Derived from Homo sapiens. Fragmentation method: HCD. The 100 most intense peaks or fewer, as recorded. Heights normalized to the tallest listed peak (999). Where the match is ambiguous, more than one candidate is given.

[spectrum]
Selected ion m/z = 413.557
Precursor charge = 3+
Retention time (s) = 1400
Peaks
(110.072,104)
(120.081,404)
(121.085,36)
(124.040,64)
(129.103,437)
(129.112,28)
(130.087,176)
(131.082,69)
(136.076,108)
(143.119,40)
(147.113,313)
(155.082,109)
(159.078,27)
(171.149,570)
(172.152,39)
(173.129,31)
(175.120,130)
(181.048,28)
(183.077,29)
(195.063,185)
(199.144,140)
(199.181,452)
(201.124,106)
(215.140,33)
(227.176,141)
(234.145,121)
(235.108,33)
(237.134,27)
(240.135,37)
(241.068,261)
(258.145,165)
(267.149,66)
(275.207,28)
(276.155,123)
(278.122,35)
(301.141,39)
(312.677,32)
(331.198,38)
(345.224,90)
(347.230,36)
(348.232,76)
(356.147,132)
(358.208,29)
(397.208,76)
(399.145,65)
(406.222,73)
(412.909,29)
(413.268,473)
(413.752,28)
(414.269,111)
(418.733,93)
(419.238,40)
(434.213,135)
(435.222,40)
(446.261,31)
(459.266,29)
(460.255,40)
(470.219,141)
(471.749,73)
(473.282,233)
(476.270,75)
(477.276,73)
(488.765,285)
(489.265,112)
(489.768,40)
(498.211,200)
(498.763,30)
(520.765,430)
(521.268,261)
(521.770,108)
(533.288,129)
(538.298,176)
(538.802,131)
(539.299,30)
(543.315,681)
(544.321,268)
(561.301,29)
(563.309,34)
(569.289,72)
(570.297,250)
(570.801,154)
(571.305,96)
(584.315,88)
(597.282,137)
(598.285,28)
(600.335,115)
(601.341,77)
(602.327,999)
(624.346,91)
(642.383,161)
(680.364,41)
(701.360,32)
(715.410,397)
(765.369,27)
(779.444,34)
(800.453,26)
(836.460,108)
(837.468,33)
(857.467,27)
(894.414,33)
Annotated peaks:
ion	m/z
y1 +K	147.113
y2 +E	276.155
y4 +GI	446.261
y5 +P	543.315
y6 +V	642.383
y7 +H	779.444
y8 +G	836.460
y8²⁺	418.733
y10²⁺ +GM[Oxidation]	520.765
y11²⁺ +V	570.297
b2 +VV	199.144
b6	597.282
b8²⁺ +VP	397.208
y1-H2O	129.103
y1-NH3	130.087
y2-H2O	258.145
y10-CH4SO²⁺	488.765
y11-CH4SO²⁺	538.298
a2	171.149
a6	569.289
internal GM[Oxidation]GH	399.145
imm H	110.072
a2 M+1	172.152
y8²⁺ M+1	419.238
y10-CH4SO²⁺ M+1	489.265
y10-CH4SO²⁺ M+2	489.768
y10²⁺ M+1	521.268
y10²⁺ M+2	521.770
y11-CH4SO²⁺ M+1	538.802
y11-CH4SO²⁺ M+2	539.299
y5 M+1	544.321
y11²⁺ M+1	570.801
y11²⁺ M+2	571.305
b6 M+1	598.285
y8 M+1	837.468
Sequence: VVGM[Oxidation]GHVPGIEK (confidence 99%)
Matched intensity: 46%; Backbone bonds with an ion: 9 of 11; Observed mass: 1237.649 Da; Residues whose order the peaks leave open: G3-M4, G9-I10